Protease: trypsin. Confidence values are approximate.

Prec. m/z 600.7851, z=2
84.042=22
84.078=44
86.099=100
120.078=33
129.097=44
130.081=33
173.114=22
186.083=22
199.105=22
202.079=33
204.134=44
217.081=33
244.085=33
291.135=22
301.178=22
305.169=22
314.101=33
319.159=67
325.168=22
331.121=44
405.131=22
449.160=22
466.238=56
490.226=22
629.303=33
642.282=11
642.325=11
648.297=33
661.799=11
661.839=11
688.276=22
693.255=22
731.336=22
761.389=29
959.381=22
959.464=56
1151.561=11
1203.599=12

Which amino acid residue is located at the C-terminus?
The residue is lysine (K).

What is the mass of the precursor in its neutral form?
In daltons, 1199.556, from (m/z − 1.00728) × 2.

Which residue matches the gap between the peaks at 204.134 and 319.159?
A difference of 115.025 is observed; it matches aspartate (D), residue mass 115.027.

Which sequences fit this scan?
LQSNEYFDGK - very strong, 99%

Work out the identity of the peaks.
Imm-L/I 86.099, y3+ 319.159, y4+ 466.238, Imm-K-NH3 84.078, y2+ 204.134, int SNE 331.121, Imm-F 120.078, y5+ 629.303, Imm-E-H2O 84.042, a3+ 301.178, y8+ 959.381

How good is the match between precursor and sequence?
Referenced to the computed m/z of 600.7802, the error is +8.1 ppm.

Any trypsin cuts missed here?
The peptide contains none.

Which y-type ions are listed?
y2, y3, y4, y5 and y8.

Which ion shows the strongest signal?
m/z 86.099 is Imm-L/I: the immonium ion of leucine or isoleucine.